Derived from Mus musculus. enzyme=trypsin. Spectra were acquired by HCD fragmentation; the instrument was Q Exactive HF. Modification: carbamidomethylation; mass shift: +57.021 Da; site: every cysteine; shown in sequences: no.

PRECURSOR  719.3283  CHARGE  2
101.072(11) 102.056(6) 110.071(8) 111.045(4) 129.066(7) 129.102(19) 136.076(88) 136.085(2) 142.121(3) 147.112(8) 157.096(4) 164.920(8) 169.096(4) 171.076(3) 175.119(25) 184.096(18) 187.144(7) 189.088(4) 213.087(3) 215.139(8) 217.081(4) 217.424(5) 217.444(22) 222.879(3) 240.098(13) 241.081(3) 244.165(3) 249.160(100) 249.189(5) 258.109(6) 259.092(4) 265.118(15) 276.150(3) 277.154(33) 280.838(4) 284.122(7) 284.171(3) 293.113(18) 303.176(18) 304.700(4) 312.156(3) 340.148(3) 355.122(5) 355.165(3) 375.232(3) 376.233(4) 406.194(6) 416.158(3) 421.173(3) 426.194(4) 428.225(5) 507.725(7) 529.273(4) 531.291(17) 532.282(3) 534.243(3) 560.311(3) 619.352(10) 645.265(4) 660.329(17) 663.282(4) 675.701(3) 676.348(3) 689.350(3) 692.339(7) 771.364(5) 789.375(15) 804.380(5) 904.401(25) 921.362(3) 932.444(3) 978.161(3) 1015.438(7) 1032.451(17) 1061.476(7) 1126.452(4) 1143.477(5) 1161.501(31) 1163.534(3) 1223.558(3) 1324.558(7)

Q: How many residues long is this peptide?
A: Peptide length = 10 residues.

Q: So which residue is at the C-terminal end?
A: R (arginine).

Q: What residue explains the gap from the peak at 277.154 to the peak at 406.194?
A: Taking the difference yields 129.040, in agreement with glutamate (E), residue mass 129.043.

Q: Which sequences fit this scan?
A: IYEQDEEK(+100.02)QR 0.99

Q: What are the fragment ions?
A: 175.119 -> y1 | 303.176 -> y2 | 531.291 -> y3 | 660.329 -> y4 | 789.375 -> y5 | 904.401 -> y6 | 1032.451 -> y7 | 1161.501 -> y8 | 1324.558 -> y9 | 277.154 -> b2 | 406.194 -> b3 | 771.364 -> y5-H2O | 1015.438 -> y7-NH3 | 507.725 -> y7-H2O²⁺ | 1143.477 -> y8-H2O | 249.160 -> a2 | 240.098 -> internal EQ-H2O | 241.081 -> internal EE-H2O | 258.109 -> internal EQ | 259.092 -> internal EE | 265.118 -> internal YE-CO | 293.113 -> internal YE | 421.173 -> internal YEQ | 101.072 -> Q immonium | 102.056 -> E immonium | 136.076 -> Y immonium

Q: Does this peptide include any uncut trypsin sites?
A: No.

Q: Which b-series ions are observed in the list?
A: b2 and b3.